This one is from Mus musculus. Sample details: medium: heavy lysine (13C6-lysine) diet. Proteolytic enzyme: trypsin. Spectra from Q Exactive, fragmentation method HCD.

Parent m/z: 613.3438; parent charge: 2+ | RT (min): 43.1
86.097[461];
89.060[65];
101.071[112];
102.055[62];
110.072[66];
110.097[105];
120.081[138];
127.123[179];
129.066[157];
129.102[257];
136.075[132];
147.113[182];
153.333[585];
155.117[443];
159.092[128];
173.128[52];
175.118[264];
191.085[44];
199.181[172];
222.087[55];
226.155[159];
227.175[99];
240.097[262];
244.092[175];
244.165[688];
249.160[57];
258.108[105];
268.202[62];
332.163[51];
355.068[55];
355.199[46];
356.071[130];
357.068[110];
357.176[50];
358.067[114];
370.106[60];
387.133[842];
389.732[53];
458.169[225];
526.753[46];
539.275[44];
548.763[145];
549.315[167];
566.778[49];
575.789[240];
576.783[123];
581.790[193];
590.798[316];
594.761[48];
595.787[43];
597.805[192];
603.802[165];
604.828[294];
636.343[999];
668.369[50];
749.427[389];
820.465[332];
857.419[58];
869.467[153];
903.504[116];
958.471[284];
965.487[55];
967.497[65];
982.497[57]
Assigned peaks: [(86.097, "L/I immonium"), (101.071, "Q immonium"), (127.123, "a1"), (129.102, "y1-18"), (147.113, "y1"), (155.117, "b1"), (159.092, "W immonium"), (226.155, "y2-18"), (244.165, "y2"), (268.202, "b2"), (355.199, "y3-17"), (604.828, "prec-17^2+"), (668.369, "b7"), (857.419, "y8"), (958.471, "y9"), (965.487, "b9-17"), (982.497, "b9")]
Peptide call: (+26.02)-KLTGGANWQPK, probability 80%